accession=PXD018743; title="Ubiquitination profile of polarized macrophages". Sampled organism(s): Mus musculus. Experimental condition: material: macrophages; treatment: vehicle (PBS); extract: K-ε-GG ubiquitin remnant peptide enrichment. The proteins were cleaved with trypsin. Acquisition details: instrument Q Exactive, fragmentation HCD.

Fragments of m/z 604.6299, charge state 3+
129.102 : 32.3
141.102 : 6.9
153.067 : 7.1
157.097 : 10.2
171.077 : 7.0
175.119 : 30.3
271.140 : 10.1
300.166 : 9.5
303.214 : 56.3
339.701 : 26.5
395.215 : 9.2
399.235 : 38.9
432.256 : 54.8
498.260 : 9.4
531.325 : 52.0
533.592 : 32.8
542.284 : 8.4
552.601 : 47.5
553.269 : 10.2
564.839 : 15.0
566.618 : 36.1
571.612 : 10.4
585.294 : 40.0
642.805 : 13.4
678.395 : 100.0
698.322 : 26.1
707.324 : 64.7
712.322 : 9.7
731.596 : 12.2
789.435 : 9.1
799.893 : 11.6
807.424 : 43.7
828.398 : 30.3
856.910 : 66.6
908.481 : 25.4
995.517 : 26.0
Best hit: VGK(+114.04)EDSSSTEFVEKR (confidence 0.99)
Modified residues: a diglycine remnant of ubiquitin on K3
Precursor mass error: -1.0 ppm
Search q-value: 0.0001
Species: Mus musculus
Observed mass: 1810.868 Da
Annotation: {"175.119": "y1 +R", "303.214": "y2 +K", "432.256": "y3 +E", "531.325": "y4 +V", "678.395": "y5 +F", "339.701": "y5++", "908.481": "y7 +TE", "995.517": "y8 +S", "498.260": "y8++", "585.294": "y10++ +SS", "642.805": "y11++ +D", "707.324": "y12++ +E", "828.398": "y13++ +K(+114.04)", "552.601": "y13+++", "856.910": "y14++ +G", "157.097": "b2 +VG", "399.235": "b3 +K(+114.04)", "789.435": "y6-H2O", "395.215": "y6-H2O++", "698.322": "y12-H2O++", "712.322": "b6-H2O", "129.102": "a2", "300.166": "int(GK(+114.04))"}